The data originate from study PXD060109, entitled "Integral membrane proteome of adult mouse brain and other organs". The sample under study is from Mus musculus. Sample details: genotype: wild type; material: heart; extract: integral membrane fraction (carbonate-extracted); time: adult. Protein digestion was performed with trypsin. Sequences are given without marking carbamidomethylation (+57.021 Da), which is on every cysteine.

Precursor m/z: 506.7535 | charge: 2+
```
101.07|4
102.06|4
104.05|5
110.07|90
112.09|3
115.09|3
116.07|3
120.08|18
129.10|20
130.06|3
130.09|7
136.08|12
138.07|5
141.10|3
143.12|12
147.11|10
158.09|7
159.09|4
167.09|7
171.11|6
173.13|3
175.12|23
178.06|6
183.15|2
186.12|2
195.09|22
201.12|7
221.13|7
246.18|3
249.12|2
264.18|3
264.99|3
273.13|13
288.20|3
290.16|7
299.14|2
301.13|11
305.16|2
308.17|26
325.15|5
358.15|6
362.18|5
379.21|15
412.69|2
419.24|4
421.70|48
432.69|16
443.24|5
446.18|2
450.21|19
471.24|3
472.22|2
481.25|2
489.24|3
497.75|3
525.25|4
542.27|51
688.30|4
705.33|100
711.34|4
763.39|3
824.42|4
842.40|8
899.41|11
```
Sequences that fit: {"LGHYYGFR": 0.99}
Modified residues: none | Chemical formula: C49H65N13O11 | Calculated monoisotopic mass: 1011.4926 Da | Backbone bonds with an ion: 6 of 7 | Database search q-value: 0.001 | Protein match: Mitochondrial coenzyme A transporter SLC25A42 (Slc25a42, Q8R0Y8) | Taxon: Mus musculus | Neutral mass: 1011.492 Da | Peptide ends: one end was not made by the enzyme | Order not shown by the fragments: G6-F7
Interpreted peaks:
mz,ion
175.12,y(1)
379.21,y(3)
542.27,y(4)
705.33,y(5)
842.40,y(6)
421.70,y(6)++
899.41,y(7)
450.21,y(7)++
171.11,b(2)
308.17,b(3)
471.24,b(4)
158.09,y(1)-NH3
305.16,y(2)-NH3
362.18,y(3)-NH3
525.25,y(4)-NH3
688.30,y(5)-NH3
290.16,b(3)-H2O
143.12,a(2)
443.24,a(4)
497.75,p-H2O++
167.09,internal-GH-CO
195.09,internal-GH
273.13,internal-HY-CO
301.13,internal-HY
358.15,internal-GHY
110.07,immonium H
112.09,immonium R-NH3
120.08,immonium F
136.08,immonium Y